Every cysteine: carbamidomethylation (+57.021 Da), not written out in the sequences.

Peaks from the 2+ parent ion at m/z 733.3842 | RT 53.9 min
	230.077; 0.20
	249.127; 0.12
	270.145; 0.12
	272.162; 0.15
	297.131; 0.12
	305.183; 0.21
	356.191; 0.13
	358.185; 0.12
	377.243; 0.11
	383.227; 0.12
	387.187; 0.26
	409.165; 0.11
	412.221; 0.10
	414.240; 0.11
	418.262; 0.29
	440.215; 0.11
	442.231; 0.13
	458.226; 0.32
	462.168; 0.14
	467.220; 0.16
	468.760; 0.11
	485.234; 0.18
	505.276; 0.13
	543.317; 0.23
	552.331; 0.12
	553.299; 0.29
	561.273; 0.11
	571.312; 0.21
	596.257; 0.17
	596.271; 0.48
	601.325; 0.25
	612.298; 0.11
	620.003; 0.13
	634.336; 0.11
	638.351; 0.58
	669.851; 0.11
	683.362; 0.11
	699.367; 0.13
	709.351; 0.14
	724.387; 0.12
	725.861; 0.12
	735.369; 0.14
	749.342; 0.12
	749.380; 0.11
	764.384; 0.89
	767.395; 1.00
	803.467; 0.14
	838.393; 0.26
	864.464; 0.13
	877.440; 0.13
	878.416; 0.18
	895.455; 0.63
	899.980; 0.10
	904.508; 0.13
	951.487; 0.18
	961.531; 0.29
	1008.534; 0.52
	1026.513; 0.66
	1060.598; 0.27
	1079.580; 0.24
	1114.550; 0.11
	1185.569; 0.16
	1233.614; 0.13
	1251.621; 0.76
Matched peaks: 305.18 y3 +ASK, 418.26 y4 +I, 638.35 y6 +GY, 767.40 y7 +E, 895.46 y8 +Q, 1008.53 y9 +L, 1079.58 y10 +A, 1251.62 y12 +GD, 272.16 b3 +TLG, 387.19 b4 +D, 458.23 b5 +A, 571.31 b6 +L, 699.37 b7 +Q, 749.38 y7-H2O, 877.44 y8-H2O, 878.42 y8-NH3, 1233.61 y12-H2O, 440.22 b5-H2O, 553.30 b6-H2O, 543.32 a6, 442.23 int ALQE
ID: TLGDALQEGYIASK
Reliability: 99%
PTMs: none
Precursor mass error: +5.3 ppm
Backbone bonds with an ion: 9 of 13
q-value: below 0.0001
Protein: long-chain-fatty-acid--CoA ligase (XAT740_LOCUS29932, A0A815F5E8)
Protein positions: 81-94
Measured neutral mass: 1464.754 Da

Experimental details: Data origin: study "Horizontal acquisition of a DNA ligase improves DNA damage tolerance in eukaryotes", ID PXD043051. Taxon: Adineta vaga. The sample: material: whole animal soluble protein extract. For digestion, trypsin was used. The instrument was timsTOF Pro.